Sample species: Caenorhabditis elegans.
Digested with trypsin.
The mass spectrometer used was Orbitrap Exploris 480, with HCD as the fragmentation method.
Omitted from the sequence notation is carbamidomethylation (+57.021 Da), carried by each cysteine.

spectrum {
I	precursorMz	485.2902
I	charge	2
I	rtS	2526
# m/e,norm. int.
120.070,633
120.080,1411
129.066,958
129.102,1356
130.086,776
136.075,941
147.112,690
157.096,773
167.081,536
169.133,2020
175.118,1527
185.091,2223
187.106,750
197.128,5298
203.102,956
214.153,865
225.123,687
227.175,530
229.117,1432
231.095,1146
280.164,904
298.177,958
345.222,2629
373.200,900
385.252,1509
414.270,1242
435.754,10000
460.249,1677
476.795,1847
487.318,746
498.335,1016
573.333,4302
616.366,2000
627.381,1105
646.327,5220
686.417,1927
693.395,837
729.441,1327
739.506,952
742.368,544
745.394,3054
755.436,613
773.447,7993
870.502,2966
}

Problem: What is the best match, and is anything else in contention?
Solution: VPSILDVAR 99%

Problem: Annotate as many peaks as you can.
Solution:
  175.118 y1
  345.222 y3
  460.249 y4
  573.333 y5
  686.417 y6
  773.447 y7
  870.502 y8
  435.754 y8(2+)
  197.128 b2
  755.436 y7-18
  169.133 a2
  157.096 int(PS-28)
  167.081 int(PS-18)
  185.091 int(PS)
  227.175 int(IL)
  229.117 int(LD)
  280.164 int(PSI-18)
  298.177 int(PSI)